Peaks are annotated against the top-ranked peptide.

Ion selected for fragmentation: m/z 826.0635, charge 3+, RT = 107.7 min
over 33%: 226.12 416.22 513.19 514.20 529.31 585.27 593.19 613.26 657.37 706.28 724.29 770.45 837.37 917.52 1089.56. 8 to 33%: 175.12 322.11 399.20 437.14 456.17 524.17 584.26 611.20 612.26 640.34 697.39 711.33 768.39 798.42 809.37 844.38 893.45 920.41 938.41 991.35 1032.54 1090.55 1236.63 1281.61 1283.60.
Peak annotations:
y1 +R: 175.12
y4 +PGS: 416.22
y5 +L: 529.31
y6 +Q: 657.37
y7 +I: 770.45
y8 +F: 917.52
y9 +D: 1032.54
y10 +G: 1089.56
y11 +F: 1236.63
b3 +SN[Ammonia-loss]H: 322.11
b4 +D: 437.14
b5 +S: 524.17
b6 +S: 611.20
b7 +L: 724.29
b8 +I: 837.37
b9 +T: 938.41
y4-NH3: 399.20
y6-NH3: 640.34
b6-H2O: 593.19
b7-H2O: 706.28
b9-H2O: 920.41
b12-NH3²⁺: 612.26
a8: 809.37
Peptide call: SN[Ammonia-loss]HDSSLITSTNFGDFIQLPGSR (70%)
Precursor neutral mass: 2475.169 Da

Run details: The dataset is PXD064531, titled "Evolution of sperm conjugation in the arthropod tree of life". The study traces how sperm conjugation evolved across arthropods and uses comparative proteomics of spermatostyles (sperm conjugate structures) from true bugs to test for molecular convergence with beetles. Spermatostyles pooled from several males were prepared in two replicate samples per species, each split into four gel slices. Conditions of this sample: organism: Cuerna striata; material: spermatostyles (pooled from several males); extract: SDS-PAGE gel slice, in-gel tryptic digest; fraction: gel slice 2. The enzyme used for digestion was trypsin. Tandem mass spectra were obtained on Orbitrap Fusion Lumos.